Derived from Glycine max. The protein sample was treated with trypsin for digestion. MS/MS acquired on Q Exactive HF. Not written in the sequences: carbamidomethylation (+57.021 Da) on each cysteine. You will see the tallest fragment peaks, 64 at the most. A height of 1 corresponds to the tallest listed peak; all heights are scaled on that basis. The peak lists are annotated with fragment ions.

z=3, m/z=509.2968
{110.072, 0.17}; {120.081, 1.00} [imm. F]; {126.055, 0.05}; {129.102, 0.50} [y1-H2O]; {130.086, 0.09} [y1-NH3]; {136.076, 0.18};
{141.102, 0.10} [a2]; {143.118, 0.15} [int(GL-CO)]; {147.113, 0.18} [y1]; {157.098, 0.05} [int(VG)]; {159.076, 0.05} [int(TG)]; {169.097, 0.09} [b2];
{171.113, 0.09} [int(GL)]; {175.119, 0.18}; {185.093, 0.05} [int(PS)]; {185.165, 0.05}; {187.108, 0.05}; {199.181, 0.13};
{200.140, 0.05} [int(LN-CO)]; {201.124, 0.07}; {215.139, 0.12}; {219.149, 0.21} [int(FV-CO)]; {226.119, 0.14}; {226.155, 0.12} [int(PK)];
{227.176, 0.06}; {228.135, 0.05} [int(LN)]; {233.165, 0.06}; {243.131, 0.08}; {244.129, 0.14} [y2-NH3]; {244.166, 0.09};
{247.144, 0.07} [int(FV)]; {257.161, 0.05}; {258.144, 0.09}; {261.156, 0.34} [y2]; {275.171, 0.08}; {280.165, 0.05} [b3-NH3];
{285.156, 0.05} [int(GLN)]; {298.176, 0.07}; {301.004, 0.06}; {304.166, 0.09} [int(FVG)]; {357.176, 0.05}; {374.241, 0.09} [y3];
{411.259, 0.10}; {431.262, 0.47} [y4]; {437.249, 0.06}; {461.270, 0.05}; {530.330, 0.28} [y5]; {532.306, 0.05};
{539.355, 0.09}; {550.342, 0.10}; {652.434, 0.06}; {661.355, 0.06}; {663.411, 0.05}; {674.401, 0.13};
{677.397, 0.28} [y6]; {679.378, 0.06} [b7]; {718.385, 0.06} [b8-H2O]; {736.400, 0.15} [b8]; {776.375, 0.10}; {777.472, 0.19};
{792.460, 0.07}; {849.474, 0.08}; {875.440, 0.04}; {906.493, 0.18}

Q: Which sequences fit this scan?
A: APKPPSTGLFVGLNK (confidence 0.99)
Likely co-fragmented peptide: KLPSILVDEASVQK/3 at m/z 509.63, with 275.171 y2, 461.270 y4, 532.306 y5, 539.355 b5, 661.355 y6, 776.375 y7